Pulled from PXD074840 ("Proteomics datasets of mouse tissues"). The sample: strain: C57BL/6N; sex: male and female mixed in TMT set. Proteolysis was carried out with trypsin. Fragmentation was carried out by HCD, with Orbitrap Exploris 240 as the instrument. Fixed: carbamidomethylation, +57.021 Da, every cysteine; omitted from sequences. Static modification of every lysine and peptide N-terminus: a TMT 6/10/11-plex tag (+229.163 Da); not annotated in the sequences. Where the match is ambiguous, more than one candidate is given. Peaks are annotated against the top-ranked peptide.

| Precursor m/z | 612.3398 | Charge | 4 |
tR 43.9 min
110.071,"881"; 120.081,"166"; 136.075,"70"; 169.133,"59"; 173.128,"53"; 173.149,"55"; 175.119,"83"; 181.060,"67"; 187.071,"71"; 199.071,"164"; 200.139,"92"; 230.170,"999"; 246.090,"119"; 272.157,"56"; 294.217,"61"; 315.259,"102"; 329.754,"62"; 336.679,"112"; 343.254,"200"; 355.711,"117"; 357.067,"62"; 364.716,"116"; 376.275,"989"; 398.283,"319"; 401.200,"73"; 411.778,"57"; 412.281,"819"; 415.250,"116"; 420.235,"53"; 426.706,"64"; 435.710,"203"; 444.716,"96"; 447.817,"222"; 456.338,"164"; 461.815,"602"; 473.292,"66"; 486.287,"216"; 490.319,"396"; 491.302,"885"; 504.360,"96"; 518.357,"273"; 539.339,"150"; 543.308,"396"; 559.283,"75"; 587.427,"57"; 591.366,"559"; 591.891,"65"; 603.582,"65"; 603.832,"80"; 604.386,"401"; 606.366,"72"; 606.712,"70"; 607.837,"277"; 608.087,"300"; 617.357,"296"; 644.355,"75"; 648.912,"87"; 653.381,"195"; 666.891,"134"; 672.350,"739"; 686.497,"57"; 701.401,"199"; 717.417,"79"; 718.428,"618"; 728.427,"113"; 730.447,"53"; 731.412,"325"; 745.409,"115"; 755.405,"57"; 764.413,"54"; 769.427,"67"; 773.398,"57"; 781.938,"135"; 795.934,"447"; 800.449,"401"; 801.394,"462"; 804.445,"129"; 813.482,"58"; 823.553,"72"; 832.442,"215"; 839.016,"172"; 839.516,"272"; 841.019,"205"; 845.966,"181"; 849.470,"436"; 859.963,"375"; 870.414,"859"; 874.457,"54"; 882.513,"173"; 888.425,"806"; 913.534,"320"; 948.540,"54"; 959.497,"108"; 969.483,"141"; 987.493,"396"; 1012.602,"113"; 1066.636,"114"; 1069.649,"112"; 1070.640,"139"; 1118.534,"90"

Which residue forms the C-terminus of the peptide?
That is lysine (K).

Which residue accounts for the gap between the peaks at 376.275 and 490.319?
Spacing 114.044 -> asparagine (N), residue mass 114.043.

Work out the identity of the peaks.
m/z 376.275: y1
m/z 490.319: y2
m/z 591.366: y3
m/z 728.427: y4
m/z 364.716: y4^2+
m/z 343.254: b1
m/z 456.338: b2
m/z 745.409: b4
m/z 617.357: b6^2+
m/z 666.891: b7^2+
m/z 731.412: b8^2+
m/z 795.934: b9^2+
m/z 859.963: b10^2+
m/z 473.292: y2-NH3
m/z 355.711: y4-H2O^2+
m/z 420.235: y5-NH3^2+
m/z 987.493: y12-NH3^2+
m/z 315.259: a1
m/z 717.417: a4
m/z 607.837: parent-H2O^4+
m/z 608.087: parent-NH3^4+
m/z 110.071: imm. H
m/z 230.170: whole tag

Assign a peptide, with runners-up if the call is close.
LICEMKVEEQHTNK
P(correct): 99%
Alternatives: none
Probable co-eluting peptide: ANAGEESVMNLDK [z=3] - b2 415.250, b3 486.287, y2 491.302, b4 543.308, y3 604.386, b5 672.350, y4 718.428, b6 801.394, y5 849.470, b7 888.425, y6 948.540, b9 1118.534